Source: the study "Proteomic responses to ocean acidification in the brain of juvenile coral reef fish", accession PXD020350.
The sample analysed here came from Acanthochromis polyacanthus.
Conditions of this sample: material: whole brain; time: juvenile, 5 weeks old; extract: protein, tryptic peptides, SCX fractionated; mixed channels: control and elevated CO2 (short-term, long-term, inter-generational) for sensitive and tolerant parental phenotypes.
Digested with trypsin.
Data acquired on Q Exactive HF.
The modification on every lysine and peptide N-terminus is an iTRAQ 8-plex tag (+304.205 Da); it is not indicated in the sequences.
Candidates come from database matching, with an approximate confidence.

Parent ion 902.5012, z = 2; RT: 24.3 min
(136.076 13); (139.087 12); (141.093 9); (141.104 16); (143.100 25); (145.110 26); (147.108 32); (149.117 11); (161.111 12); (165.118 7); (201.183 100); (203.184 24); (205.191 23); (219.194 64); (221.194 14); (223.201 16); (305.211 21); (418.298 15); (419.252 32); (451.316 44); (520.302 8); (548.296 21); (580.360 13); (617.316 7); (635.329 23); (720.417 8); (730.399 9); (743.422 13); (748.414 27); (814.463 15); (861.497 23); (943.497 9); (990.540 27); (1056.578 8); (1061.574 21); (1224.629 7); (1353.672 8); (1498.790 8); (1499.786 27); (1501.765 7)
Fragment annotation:
y1: 451.316
y2: 580.360
y3: 743.422
y4: 814.463
y5: 943.497
y6: 1056.578
b1: 419.252
b2: 548.296
b3: 635.329
b4: 748.414
b5: 861.497
b6: 990.540
b7: 1061.574
b8: 1224.629
b9: 1353.672
b3-H2O: 617.316
b4-H2O: 730.399
a2: 520.302
a4: 720.417
Imm-Y: 136.076
tag ion: 305.211
Leading candidate: NESLLEAYEK, high, 99%
Precursor error: +0.2 ppm
Order not shown by the fragments: none